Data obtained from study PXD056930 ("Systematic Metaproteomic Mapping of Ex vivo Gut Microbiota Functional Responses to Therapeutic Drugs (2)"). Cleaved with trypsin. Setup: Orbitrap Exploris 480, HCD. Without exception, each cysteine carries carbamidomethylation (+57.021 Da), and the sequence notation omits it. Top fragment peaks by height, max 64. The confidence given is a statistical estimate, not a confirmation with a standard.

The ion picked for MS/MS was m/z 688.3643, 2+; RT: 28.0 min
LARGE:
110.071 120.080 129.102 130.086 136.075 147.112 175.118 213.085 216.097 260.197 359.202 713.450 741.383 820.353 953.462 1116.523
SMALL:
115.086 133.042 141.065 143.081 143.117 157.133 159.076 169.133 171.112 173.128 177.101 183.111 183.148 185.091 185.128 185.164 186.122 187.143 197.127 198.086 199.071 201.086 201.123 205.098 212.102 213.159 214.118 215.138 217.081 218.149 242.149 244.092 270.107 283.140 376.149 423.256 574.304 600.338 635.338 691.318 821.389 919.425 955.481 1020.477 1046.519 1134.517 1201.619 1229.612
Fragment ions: 147.112 y1, 260.197 y2, 423.256 y3, 635.338 y5, 574.304 y10^2, 741.383 b7, 953.462 b9, 1116.523 b10, 1229.612 b11, 129.102 y1-H2O, 130.086 y1-NH3, 201.123 a2, 1201.619 a11, 244.092 int GEG, 376.149 int PDY, 136.075 imm. Y
Match: LDRGEGLPDYIK
How sure: probable
Mods: none | Precursor mass error: -0.2 ppm | Matched intensity: 45% | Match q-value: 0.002 | Neutral mass: 1374.714 Da